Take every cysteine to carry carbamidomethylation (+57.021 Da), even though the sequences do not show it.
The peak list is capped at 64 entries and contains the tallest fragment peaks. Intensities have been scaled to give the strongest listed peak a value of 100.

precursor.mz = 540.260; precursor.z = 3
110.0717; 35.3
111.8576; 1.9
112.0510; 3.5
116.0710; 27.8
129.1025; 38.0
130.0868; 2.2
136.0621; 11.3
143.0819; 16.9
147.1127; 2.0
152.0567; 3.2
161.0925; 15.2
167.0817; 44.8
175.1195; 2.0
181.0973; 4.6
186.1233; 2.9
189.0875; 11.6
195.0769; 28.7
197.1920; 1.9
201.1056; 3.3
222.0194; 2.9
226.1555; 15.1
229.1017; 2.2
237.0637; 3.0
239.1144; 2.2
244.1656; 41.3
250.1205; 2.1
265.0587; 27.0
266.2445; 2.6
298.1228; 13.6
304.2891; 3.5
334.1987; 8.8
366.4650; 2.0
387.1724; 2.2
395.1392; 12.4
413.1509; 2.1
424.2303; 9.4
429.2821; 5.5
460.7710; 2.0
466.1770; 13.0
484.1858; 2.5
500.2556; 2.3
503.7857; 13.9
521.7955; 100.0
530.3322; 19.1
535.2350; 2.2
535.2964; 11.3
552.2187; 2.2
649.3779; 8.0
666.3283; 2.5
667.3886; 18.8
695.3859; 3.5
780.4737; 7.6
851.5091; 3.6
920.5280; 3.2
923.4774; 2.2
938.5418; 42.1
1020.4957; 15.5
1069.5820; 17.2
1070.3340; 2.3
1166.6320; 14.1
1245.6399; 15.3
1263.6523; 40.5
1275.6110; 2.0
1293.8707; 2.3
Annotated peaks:
ion	m/z
y1+	147.1127
y2+	244.1656
y4+	429.2821
y5+	530.3322
y6+	667.3886
y6++	334.1987
y7+	780.4737
y8+	851.5091
y9+	938.5418
y10+	1069.5820
y10++	535.2964
y11+	1166.6320
b2+	189.0875
y1-H2O+	129.1025
y1-NH3+	130.0868
y2-H2O+	226.1555
y6-H2O+	649.3779
y9-H2O+	920.5280
y9-H2O++	460.7710
a2+	161.0925
PMSA internal	387.1724
HTGK internal	424.2303
PMSAL internal	500.2556
imm H	110.0717
Hits:
#1 STPS(+79.97)PMSALHTGKPK | likely
#2 ST(+79.97)PSPMSALHTGKPK | unlikely
#3 S(+79.97)TPSPMSALHTGKPK | unlikely
Species: Exaiptasia diaphana

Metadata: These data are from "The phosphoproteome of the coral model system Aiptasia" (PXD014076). The sample under study is from Exaiptasia diaphana. Recorded for this sample: material: whole anemones; extract: TiO2 phosphopeptide enrichment after high pH fractionation. enzyme=trypsin. Charge deconvolution was applied to those fragments whose charge was readable.